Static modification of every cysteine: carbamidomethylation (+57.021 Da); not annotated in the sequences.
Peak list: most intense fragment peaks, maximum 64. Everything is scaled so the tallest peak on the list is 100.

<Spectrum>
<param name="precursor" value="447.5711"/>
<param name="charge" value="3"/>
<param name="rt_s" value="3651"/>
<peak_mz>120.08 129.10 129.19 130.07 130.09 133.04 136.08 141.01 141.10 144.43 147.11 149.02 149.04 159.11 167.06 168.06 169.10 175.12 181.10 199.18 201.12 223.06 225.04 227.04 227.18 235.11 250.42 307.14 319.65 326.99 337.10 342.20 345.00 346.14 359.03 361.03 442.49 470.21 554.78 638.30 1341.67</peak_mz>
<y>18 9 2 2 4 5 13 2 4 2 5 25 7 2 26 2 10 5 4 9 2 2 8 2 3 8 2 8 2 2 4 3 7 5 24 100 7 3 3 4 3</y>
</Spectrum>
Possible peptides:
  IIDFTLPAYCK (0.99)
Mass error: +5.1 ppm; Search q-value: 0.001; Protein match: Alkyl hydroperoxide reductase C (HMPREF9195_01666, A0AA87TEP1); Stretches of unproven order: F4-L6, P7-A8
Fragment matches: y1 (147.11), y2 (307.14), y3 (470.21), y5 (638.30), y5++ (319.65), b2 (227.18), b3 (342.20), y1-H2O (129.10), y1-NH3 (130.09), a2 (199.18), F immonium (120.08), C(cam) immonium (133.04), Y immonium (136.08)

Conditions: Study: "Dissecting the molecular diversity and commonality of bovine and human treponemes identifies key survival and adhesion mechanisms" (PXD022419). Digest: trypsin. The instrument used was Q Exactive.